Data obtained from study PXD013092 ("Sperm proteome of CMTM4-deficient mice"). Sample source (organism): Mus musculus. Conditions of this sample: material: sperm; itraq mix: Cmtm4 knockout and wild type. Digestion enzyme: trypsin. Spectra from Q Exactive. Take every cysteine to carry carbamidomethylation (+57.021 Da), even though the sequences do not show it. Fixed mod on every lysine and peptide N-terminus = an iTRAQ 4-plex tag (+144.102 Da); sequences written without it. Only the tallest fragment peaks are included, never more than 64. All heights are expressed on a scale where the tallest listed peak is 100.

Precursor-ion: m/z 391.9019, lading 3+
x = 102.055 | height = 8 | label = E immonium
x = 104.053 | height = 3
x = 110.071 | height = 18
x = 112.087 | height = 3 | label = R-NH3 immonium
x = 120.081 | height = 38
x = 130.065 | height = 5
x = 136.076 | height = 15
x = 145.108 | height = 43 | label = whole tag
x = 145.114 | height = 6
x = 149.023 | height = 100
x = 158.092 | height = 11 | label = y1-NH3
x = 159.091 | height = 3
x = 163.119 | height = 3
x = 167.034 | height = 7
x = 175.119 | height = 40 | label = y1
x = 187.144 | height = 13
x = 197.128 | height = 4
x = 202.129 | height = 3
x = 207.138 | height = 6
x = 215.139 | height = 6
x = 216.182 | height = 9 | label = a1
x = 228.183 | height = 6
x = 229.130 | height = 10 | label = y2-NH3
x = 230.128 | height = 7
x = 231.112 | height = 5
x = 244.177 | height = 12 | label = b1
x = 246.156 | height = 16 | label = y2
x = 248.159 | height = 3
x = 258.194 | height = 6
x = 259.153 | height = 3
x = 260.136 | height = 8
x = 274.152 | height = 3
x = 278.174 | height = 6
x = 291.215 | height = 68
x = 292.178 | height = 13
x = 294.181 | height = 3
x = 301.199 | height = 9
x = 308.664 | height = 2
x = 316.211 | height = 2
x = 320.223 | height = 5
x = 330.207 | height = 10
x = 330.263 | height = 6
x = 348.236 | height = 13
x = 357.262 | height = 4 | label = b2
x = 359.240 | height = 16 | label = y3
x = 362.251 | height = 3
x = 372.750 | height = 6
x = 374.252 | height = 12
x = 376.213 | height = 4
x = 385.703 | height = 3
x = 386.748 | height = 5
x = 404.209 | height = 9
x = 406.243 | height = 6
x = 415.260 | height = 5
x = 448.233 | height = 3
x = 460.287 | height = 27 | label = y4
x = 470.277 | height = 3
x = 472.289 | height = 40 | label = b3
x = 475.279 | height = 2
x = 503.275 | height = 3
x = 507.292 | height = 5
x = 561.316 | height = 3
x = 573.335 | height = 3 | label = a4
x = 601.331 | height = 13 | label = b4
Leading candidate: VLDELTLAR
Match probability: 99%
Competing matches: nothing close
Formula: C49[13C]3H92N13[15N]O16; Monoisotopic mass: 1172.6887 Da; Matched intensity: 35%; Neutral mass: 1172.684 Da; Residues whose order the peaks leave open: none